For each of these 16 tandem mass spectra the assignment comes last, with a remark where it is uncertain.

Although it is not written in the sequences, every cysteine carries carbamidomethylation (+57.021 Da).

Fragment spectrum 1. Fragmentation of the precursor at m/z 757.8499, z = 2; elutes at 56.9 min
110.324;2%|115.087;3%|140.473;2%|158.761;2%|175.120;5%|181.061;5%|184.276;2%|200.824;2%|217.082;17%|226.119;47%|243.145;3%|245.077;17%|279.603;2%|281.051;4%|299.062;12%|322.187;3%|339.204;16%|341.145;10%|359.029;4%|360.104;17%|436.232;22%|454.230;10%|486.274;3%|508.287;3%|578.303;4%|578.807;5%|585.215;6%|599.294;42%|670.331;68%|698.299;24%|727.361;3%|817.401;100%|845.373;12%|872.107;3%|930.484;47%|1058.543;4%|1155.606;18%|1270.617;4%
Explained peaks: 175.120 = y1, 322.187 = y2, 436.232 = y3, 599.294 = y4, 670.331 = y5, 817.401 = y6, 930.484 = y7, 1058.543 = y8, 1155.606 = y9, 578.303 = y9++, 1270.617 = y10, 245.077 = b2, 360.104 = b3, 585.215 = b5, 698.299 = b6, 845.373 = b7, 217.082 = a2, 226.119 = internal PQ, 339.204 = internal PQL, 341.145 = internal DPQ, 454.230 = internal DPQL, 486.274 = internal PQLF, 578.807 = y9++ iso1
Candidate: DEDPQLFAYNFR - very strong

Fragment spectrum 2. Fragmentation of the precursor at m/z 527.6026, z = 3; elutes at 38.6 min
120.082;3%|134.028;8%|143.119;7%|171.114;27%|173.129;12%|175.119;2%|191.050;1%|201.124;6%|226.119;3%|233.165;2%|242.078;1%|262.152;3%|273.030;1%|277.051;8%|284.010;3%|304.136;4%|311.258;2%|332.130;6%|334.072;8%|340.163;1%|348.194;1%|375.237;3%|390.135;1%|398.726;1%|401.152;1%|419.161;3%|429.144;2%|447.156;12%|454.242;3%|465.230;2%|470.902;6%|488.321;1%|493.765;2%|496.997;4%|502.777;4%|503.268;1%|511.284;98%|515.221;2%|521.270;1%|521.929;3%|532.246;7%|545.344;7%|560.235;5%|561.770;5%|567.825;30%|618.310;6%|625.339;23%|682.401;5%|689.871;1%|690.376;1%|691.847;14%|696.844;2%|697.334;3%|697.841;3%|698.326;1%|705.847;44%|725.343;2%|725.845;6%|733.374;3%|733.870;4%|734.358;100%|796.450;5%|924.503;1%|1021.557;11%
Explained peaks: 175.119 = y1, 262.152 = y2, 375.237 = y3, 488.321 = y4, 545.344 = y5, 682.401 = y6, 796.450 = y7, 398.726 = y7++, 924.503 = y8, 1021.557 = y9, 511.284 = y9++, 567.825 = y10++, 625.339 = y11++, 733.870 = y13++, 171.114 = b2, 454.242 = y8-NH3++, 696.844 = y12-NH3++, 143.119 = a2, 521.270 = p-H2O+++, 173.129 = internal LS-CO, 201.124 = internal LS, 226.119 = internal PQ, 340.163 = internal PQN
Candidate: LGCDLPQNHGLLSR via the M+1 peak - strong

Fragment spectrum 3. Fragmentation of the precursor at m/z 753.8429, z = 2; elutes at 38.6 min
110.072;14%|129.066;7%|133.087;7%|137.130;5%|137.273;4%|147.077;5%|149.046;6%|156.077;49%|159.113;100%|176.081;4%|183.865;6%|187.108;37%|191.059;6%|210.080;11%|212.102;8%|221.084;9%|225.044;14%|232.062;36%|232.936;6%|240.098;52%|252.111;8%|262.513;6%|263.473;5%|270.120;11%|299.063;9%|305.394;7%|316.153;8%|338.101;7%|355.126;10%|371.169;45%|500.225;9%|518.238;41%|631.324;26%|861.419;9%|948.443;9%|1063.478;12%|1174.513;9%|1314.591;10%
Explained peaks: 156.077 = y1, 270.120 = y2, 371.169 = y3, 518.238 = y4, 631.324 = y5, 861.419 = y7, 948.443 = y8, 1063.478 = y9, 187.108 = b2, 316.153 = b3, 252.111 = y2-H2O, 500.225 = y4-H2O, 1174.513 = y10-NH3, 159.113 = a2, 110.072 = imm H
Candidate: SVEQDSTELFTNH - very strong

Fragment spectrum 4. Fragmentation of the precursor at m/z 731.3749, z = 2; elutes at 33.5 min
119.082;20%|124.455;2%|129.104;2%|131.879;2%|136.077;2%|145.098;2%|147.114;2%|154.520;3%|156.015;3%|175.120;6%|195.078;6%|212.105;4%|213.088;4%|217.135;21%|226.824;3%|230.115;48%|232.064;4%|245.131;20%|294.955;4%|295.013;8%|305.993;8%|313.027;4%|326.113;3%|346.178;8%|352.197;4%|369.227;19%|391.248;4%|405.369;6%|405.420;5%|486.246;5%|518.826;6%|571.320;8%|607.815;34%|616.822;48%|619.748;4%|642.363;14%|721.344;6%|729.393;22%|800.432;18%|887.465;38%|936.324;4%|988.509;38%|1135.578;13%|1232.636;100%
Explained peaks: 175.120 = y1, 369.227 = y3, 571.320 = y5, 642.363 = y6, 729.393 = y7, 800.432 = y8, 887.465 = y9, 988.509 = y10, 1135.578 = y11, 1232.636 = y12, 616.822 = y12++, 230.115 = b2, 352.197 = y3-NH3, 486.246 = y10-NH3++, 607.815 = y12-H2O++, 212.105 = b2-H2O, 213.088 = b2-NH3, 217.135 = internal PF-CO, 245.131 = internal PF, 346.178 = internal PFT
Candidate: TQPFTSASATTPPR - very strong

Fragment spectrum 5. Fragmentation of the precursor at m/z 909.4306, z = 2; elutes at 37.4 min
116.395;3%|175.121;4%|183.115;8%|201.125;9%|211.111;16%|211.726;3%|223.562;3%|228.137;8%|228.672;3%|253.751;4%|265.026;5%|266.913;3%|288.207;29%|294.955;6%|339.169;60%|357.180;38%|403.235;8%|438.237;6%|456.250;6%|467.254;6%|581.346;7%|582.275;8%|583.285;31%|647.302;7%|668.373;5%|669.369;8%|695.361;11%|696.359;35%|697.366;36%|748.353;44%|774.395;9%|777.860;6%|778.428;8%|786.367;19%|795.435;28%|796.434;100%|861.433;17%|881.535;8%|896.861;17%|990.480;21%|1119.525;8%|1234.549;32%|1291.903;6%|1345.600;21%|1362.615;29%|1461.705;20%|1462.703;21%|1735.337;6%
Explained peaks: 175.121 = y1, 288.207 = y2, 403.235 = y3, 647.302 = y5, 748.353 = y6, 861.433 = y7, 990.480 = y8, 1119.525 = y9, 1234.549 = y10, 1362.615 = y11, 1461.705 = y12, 357.180 = b3, 456.250 = b4, 1345.600 = y11-NH3, 786.367 = y13-H2O++, 211.111 = b2-H2O, 339.169 = b3-H2O, 438.237 = b4-H2O, 201.125 = a2, 228.137 = internal VQ, 1462.703 = y12 iso1
Candidate: Q[Deamidated]VQVQDEEITEDDLR - weak or QVQ[Deamidated]VQDEEITEDDLR - weak
These differ only in where the modification sits.

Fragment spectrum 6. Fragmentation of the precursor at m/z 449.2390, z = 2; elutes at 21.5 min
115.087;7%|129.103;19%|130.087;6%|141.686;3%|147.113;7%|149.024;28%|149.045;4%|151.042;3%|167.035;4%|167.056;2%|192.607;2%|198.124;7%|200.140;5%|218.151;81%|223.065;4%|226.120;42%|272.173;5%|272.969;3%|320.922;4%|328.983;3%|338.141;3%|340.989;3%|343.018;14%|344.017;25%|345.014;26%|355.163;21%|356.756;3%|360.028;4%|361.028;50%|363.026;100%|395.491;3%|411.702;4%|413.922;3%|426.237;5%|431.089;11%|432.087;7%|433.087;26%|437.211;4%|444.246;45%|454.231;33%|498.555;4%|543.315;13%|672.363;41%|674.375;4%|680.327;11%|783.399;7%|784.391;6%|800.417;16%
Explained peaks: 147.113 = y1, 218.151 = y2, 444.246 = y4, 543.315 = y5, 672.363 = y6, 800.417 = y7, 226.120 = b2, 355.163 = b3, 454.231 = b4, 680.327 = b6, 129.103 = y1-H2O, 130.087 = y1-NH3, 200.140 = y2-H2O, 426.237 = y4-H2O, 783.399 = y7-NH3, 198.124 = a2
Candidate: PQEVPEAK - very strong

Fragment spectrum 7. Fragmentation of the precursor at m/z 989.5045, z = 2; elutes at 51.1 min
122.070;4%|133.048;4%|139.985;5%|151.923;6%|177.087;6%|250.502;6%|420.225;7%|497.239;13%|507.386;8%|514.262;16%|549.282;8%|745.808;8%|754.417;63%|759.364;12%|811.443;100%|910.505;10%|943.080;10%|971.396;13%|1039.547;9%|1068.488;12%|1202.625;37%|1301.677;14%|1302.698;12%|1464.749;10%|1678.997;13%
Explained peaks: 754.417 = y8, 811.443 = y9, 910.505 = y10, 1039.547 = y11, 1202.625 = y12, 1301.677 = y13, 1464.749 = y14, 514.262 = b5, 1068.488 = b9, 497.239 = b5-NH3, 759.364 = b7-NH3
Candidate: NLTNAYVYEVGPGPGGITR - strong

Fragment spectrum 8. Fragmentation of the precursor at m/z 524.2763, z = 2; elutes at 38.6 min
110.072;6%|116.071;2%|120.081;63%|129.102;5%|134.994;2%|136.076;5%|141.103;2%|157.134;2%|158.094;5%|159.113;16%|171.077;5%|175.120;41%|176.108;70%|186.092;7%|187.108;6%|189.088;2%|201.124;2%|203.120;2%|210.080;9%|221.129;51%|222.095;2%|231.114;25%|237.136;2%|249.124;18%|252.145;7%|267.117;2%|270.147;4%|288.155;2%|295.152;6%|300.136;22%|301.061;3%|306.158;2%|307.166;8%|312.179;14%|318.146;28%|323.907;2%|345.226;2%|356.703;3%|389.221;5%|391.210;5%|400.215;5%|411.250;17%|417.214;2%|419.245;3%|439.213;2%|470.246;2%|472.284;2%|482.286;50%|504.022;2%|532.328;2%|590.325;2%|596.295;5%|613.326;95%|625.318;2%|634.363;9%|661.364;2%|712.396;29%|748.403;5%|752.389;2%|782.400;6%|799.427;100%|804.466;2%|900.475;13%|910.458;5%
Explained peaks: 175.120 = y1, 312.179 = y2, 411.250 = y3, 482.286 = y4, 613.326 = y5, 307.166 = y5++, 712.396 = y6, 356.703 = y6++, 799.427 = y7, 400.215 = y7++, 900.475 = y8, 249.124 = b2, 158.094 = y1-NH3, 295.152 = y2-NH3, 596.295 = y5-NH3, 782.400 = y7-NH3, 391.210 = y7-H2O++, 231.114 = b2-H2O, 318.146 = b3-H2O, 417.214 = b4-H2O, 221.129 = a2, 159.113 = internal SV-CO, 171.077 = internal TS-H2O, 187.108 = internal SV, 189.088 = internal TS, 237.136 = internal VH, 270.147 = internal TSV-H2O, 288.155 = internal TSV, 439.213 = internal MAVH, 110.072 = imm H, 120.081 = imm F
Candidate: FTSVMAVHR - very strong

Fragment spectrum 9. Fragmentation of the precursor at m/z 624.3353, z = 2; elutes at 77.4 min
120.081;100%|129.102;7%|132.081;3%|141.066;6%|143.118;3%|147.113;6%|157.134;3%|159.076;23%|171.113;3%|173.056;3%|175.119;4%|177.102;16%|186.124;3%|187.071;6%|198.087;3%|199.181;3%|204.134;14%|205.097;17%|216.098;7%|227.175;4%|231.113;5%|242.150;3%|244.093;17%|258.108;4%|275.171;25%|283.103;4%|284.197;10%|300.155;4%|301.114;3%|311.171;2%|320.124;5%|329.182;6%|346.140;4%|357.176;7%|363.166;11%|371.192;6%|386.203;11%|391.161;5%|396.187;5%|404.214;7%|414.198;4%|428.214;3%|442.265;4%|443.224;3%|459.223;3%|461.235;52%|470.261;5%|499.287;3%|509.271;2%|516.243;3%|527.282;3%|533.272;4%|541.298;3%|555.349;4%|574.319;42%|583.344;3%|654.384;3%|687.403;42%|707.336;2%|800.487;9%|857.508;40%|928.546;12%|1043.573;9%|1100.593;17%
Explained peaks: 147.113 = y1, 204.134 = y2, 275.171 = y3, 404.214 = y4, 461.235 = y5, 574.319 = y6, 687.403 = y7, 800.487 = y8, 857.508 = y9, 928.546 = y10, 1043.573 = y11, 1100.593 = y12, 205.097 = b2, 320.124 = b3, 391.161 = b4, 129.102 = y1-H2O, 186.124 = y2-H2O, 386.203 = y4-H2O, 443.224 = y5-H2O, 177.102 = a2, 363.166 = a4, 143.118 = internal GL-CO, 159.076 = internal N[Deamidated]A-CO, 171.113 = internal GL, 173.056 = internal GN[Deamidated], 187.071 = internal N[Deamidated]A, 199.181 = internal LL-CO, 227.175 = internal LL, 242.150 = internal AGL, 244.093 = internal GN[Deamidated]A, 258.108 = internal GEA, 284.197 = internal GLL, 300.155 = internal LGE, 301.114 = internal GN[Deamidated]AG, 357.176 = internal N[Deamidated]AGL, 371.192 = internal LGEA, 120.081 = imm F
Candidate: FGN[Deamidated]AGLLLGEAGK - very strong

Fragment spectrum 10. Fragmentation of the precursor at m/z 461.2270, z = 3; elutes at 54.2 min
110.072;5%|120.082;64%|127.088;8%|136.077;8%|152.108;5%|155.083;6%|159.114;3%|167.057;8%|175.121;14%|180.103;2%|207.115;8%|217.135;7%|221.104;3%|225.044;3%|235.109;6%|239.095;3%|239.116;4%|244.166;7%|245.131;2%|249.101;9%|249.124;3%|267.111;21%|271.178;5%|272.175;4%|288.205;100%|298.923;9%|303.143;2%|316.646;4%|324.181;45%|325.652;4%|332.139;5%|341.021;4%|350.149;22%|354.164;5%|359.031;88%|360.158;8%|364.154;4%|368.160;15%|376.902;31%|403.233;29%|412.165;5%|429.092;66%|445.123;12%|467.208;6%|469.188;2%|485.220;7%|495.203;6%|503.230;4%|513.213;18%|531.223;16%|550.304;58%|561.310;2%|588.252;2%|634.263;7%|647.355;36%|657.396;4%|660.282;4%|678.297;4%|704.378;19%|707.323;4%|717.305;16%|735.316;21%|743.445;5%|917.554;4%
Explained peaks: 175.121 = y1, 288.205 = y2, 403.233 = y3, 550.304 = y4, 647.355 = y5, 324.181 = y5++, 704.378 = y6, 267.111 = b2, 368.160 = b3, 531.223 = b4, 678.297 = b5, 735.316 = b6, 271.178 = y2-NH3, 249.101 = b2-H2O, 350.149 = b3-H2O, 513.213 = b4-H2O, 660.282 = b5-H2O, 717.305 = b6-H2O, 239.116 = a2, 503.230 = a4, 707.323 = a6, 127.088 = internal GP-CO, 155.083 = internal GP, 217.135 = internal PF-CO, 245.131 = internal PF, 360.158 = internal PFD, 110.072 = imm H, 120.082 = imm F, 136.077 = imm Y
Candidate: EHTYFGPFDLR - very strong

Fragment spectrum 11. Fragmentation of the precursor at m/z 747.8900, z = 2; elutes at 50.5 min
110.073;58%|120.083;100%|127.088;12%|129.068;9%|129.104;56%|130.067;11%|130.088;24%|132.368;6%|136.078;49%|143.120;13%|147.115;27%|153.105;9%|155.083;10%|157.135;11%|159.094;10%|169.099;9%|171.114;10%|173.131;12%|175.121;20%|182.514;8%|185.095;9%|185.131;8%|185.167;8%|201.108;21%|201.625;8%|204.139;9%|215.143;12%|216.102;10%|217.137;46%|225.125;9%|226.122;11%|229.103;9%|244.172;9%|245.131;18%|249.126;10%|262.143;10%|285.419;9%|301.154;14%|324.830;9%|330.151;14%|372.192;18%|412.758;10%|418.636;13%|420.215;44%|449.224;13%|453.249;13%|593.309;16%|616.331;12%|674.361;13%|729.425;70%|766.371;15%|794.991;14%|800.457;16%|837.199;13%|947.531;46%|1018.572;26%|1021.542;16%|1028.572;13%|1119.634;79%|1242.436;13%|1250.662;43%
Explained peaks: 147.115 = y1, 262.143 = y2, 420.215 = y4, 729.425 = y7, 800.457 = y8, 947.531 = y9, 1018.572 = y10, 1250.662 = y12, 674.361 = y13++, 245.131 = b2, 766.371 = b7, 129.104 = y1-H2O, 130.088 = y1-NH3, 217.137 = a2, 169.099 = internal AP, 201.108 = internal PM-CO, 229.103 = internal PM, 330.151 = internal PMT, 120.083 = imm F
Candidate: FPMTAFAPIVSADK - very strong

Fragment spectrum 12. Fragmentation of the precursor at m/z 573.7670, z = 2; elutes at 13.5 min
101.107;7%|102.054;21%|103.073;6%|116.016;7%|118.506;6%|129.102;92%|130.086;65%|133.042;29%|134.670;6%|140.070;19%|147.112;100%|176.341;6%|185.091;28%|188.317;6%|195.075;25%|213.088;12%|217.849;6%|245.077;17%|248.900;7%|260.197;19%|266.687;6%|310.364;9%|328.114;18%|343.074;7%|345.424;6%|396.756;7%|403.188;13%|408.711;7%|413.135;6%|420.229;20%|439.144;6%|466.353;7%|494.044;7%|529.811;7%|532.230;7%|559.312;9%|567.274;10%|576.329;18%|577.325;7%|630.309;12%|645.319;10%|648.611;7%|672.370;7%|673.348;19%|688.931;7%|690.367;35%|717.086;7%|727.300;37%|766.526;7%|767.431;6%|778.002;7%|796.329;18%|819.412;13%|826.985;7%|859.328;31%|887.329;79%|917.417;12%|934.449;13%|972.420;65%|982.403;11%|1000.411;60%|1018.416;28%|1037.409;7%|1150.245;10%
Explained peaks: 147.112 = y1, 260.197 = y2, 420.229 = y3, 576.329 = y4, 690.367 = y5, 819.412 = y6, 934.449 = y7, 213.088 = b2, 328.114 = b3, 727.300 = b6, 887.329 = b7, 1000.411 = b8, 129.102 = y1-H2O, 130.086 = y1-NH3, 673.348 = y5-NH3, 917.417 = y7-NH3, 195.075 = b2-H2O, 439.144 = b4-H2O, 982.403 = b8-H2O, 185.091 = a2, 972.420 = a8, 245.077 = internal DE, 101.107 = imm K, 102.054 = imm E, 133.042 = imm C(cam)
Candidate: [Gln->pyro-Glu]-QTDENRCLK - very strong

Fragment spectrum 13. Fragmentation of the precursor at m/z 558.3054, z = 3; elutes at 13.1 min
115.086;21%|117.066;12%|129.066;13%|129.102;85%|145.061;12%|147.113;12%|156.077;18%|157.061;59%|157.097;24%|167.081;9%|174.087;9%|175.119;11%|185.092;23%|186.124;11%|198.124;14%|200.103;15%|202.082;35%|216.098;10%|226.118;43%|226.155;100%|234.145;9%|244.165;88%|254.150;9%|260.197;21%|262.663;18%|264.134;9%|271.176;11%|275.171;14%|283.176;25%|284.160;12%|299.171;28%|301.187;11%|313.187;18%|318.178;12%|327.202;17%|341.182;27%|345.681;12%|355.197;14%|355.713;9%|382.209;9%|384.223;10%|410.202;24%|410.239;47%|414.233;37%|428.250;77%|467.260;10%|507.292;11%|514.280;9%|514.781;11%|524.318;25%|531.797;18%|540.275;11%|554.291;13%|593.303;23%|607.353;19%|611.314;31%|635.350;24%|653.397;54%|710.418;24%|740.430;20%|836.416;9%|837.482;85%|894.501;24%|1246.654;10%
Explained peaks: 147.113 = y1, 244.165 = y2, 428.250 = y4, 531.797 = y10++, 185.092 = b2, 611.314 = b6, 467.260 = b9++, 129.102 = y1-H2O, 226.155 = y2-H2O, 313.187 = y3-H2O, 410.239 = y4-H2O, 635.350 = y6-H2O, 318.178 = y6-H2O++, 167.081 = b2-H2O, 410.202 = b4-NH3, 593.303 = b6-H2O, 345.681 = b7-H2O++, 157.097 = a2, 507.292 = internal PSPKP
Candidate: PSNKPSPKPSPQPSPK - strong

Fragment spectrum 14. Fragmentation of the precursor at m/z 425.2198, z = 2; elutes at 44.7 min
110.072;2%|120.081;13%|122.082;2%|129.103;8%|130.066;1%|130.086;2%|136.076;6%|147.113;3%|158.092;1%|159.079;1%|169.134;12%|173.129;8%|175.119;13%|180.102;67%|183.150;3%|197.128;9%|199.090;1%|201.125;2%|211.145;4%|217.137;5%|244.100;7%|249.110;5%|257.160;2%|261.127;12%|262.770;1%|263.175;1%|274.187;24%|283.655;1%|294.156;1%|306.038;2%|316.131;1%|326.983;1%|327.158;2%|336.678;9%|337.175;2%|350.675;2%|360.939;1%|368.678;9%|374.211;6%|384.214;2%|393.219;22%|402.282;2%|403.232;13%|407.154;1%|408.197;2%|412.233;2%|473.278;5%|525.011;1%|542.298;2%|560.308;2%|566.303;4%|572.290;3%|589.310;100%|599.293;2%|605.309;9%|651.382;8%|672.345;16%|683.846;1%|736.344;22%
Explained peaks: 175.119 = y1, 274.187 = y2, 403.232 = y3, 589.310 = y4, 736.344 = y5, 368.678 = y5++, 261.127 = b2, 158.092 = y1-NH3, 257.160 = y2-NH3, 572.290 = y4-NH3, 672.345 = y5-CH4SO, 336.678 = y5-CH4SO++, 197.128 = b2-CH4SO, 393.219 = p-CH4SO++, 316.131 = internal WE
Candidate: LM[Oxidation]WEVR - very strong

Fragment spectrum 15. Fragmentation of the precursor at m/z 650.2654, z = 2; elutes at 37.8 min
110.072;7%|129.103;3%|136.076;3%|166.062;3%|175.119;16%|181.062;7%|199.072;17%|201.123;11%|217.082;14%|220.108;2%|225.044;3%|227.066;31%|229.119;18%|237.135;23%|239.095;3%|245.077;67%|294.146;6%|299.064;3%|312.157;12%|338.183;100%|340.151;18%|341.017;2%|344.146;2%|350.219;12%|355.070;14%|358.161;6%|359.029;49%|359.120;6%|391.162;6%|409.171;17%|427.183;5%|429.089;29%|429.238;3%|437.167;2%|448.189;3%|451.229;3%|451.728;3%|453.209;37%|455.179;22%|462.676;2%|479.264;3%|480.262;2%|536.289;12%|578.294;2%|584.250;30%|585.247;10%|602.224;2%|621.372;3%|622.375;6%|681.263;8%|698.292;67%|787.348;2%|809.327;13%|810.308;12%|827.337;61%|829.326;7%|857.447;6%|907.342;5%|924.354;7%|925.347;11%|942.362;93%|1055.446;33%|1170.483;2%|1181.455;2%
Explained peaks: 175.119 = y1, 338.183 = y2, 453.209 = y3, 584.250 = y4, 698.292 = y5, 827.337 = y6, 942.362 = y7, 1055.446 = y8, 1170.483 = y9, 245.077 = b2, 358.161 = b3, 681.263 = y5-NH3, 809.327 = y6-H2O, 810.308 = y6-NH3, 924.354 = y7-H2O, 462.676 = y7-H2O++, 227.066 = b2-H2O, 340.151 = b3-H2O, 455.179 = b4-H2O, 217.082 = a2, 201.123 = internal DL-CO, 229.119 = internal DL, 344.146 = internal DLD, 359.120 = internal DEN, 136.076 = imm Y
Candidate: EDLDENMDYR - very strong

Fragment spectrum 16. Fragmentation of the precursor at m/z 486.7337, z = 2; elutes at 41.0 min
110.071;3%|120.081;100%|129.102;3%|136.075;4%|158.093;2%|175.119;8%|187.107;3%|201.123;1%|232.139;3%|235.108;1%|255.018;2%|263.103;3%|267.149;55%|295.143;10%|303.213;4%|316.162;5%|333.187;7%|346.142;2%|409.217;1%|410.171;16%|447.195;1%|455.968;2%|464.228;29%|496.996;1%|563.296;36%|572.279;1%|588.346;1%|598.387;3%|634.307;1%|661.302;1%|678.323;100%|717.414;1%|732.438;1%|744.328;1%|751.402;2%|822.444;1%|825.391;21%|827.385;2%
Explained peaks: 175.119 = y1, 232.139 = y2, 333.187 = y3, 464.228 = y4, 563.296 = y5, 678.323 = y6, 825.391 = y7, 295.143 = b2, 410.171 = b3, 158.093 = y1-NH3, 316.162 = y3-NH3, 661.302 = y6-NH3, 267.149 = a2, 235.108 = internal FD-CO, 263.103 = internal FD, 346.142 = internal DVM, 120.081 = imm F
Candidate: FFDVMTGR - very strong

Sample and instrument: The origin of the sample is Homo sapiens. Fragmentation | HCD.